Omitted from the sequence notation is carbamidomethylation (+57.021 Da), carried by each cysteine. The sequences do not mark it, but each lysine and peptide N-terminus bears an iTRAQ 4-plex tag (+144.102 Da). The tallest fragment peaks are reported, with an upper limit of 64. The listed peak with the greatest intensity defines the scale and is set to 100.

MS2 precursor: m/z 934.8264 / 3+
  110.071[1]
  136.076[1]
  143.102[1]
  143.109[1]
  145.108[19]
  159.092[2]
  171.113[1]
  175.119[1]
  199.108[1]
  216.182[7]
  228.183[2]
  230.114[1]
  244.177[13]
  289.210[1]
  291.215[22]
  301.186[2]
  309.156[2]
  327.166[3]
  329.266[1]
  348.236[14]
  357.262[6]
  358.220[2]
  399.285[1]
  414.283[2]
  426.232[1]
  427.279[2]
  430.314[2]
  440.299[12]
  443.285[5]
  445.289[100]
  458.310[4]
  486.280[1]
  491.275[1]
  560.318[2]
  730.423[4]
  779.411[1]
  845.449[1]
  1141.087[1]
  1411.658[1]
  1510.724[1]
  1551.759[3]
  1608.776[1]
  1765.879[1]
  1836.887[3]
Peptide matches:
* VLTPTQVM[+15.9949]NRPSSISWDGLDPGK, probability 90%
Modified residues: oxidation on M8 | Formula: C117[13C]6H200N32[15N]2O38S | Calculated mass: 2801.4625 Da | Mass error: -1.8 ppm | Intensity explained: 86% | Backbone bonds with an ion: 9 of 22 | Source protein: Phosphatidylethanolamine-binding protein 1 (Pebp1, P70296) | Organism: Mus musculus
Fragment ions: 291.215 y1, 348.236 y2, 445.289 y3, 560.318 y4, 730.423 y6, 845.449 y7, 244.177 b1, 357.262 b2, 458.310 b3, 427.279 y3-H2O, 440.299 b3-H2O, 216.182 a1, 329.266 a2, 430.314 a3, 171.113 int. GL, 199.108 int. TP, 230.114 int. TQ, 309.156 int. PTQ-H2O, 327.166 int. PTQ, 426.232 int. PTQV, 159.092 Imm-W, 145.108 intact tag

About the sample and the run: The sample comes from Mus musculus. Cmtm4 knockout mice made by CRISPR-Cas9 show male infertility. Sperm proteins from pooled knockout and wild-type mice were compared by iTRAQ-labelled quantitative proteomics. Conditions of this sample: material: sperm; itraq mix: Cmtm4 knockout and wild type. Proteolysis was carried out with trypsin. Measurements were performed with Q Exactive as the instrument.